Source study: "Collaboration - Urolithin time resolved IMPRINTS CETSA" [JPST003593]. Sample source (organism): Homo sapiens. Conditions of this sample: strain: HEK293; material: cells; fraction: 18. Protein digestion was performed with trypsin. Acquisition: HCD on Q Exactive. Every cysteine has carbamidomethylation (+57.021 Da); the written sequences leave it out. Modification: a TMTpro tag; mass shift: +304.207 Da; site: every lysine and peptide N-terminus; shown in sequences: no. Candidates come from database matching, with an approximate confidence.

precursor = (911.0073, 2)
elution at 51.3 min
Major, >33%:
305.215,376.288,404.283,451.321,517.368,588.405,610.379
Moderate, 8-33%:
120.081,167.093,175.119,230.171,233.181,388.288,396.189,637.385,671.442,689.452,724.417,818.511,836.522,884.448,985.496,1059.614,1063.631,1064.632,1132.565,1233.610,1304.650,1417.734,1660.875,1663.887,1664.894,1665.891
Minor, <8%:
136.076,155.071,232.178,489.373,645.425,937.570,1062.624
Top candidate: VIATFTCSGEK
Chance of being right: 99%
Next best: none found
Modifications: only the fixed ones; Molecular formula: C68[13C]14H135N15[15N]4O24S; Calculated mass: 1819.9999 Da; Cleavages seen: 9 of 10; From protein: 4-trimethylaminobutyraldehyde dehydrogenase (ALDH9A1, P49189); Stretches of unproven order: G9-E10
Annotated peaks: {"b1": 404.283, "intact tag": 305.215, "b2": 517.368, "a1": 376.288, "y1": 451.321, "b3": 588.405, "b4": 689.452, "y3": 637.385, "imm F": 120.081, "y6": 985.496, "y4": 724.417, "y5": 884.448, "y8": 1233.610, "y9": 1304.650, "y7": 1132.565, "b5": 836.522, "y10": 1417.734, "b5-H2O": 818.511, "b4-H2O": 671.442, "a2": 489.373, "b6": 937.570}